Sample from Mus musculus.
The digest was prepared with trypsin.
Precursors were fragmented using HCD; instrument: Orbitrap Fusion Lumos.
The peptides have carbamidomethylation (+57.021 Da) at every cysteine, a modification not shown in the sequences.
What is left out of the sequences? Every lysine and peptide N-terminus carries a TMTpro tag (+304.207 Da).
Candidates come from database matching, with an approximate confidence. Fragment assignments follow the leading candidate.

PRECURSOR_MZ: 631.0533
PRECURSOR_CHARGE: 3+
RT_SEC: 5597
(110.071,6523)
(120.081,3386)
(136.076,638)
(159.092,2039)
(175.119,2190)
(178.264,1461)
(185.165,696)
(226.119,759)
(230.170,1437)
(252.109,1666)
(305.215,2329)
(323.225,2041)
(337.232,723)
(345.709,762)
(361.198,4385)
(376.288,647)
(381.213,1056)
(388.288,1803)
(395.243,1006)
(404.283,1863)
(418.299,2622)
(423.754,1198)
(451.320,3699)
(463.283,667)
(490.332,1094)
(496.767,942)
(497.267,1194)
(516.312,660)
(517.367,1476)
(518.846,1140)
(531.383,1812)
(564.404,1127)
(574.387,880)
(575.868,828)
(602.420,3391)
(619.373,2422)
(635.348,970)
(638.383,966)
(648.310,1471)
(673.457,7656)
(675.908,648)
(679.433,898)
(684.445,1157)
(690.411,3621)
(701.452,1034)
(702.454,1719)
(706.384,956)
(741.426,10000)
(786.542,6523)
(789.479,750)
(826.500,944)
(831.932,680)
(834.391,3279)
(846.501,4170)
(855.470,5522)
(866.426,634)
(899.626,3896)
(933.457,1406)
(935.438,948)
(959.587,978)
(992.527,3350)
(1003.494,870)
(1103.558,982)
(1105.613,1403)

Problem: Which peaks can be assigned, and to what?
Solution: y1 +R = 175.119 | y4 +LVE = 516.312 | y6 +PQ = 741.426 | y7 +N = 855.470 | y8 +H = 992.527 | y8++ = 496.767 | y9 +L = 1105.613 | b1 +L = 418.299 | b2 +L = 531.383 | b3 +A = 602.420 | b4 +A = 673.457 | b5 +L = 786.542 | b6 +L = 899.626 | b7++ +H = 518.846 | b8++ +N = 575.868 | int(PQ) = 226.119 | int(HN) = 252.109 | immonium H = 110.071 | intact tag = 305.215

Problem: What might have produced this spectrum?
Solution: LLAALLHNPQLVER - 0.99

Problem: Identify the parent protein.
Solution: Ncbp2 antisense 2 (head to head) (Ncbp2as2, A0A0J9YTR2), residues 6 to 19.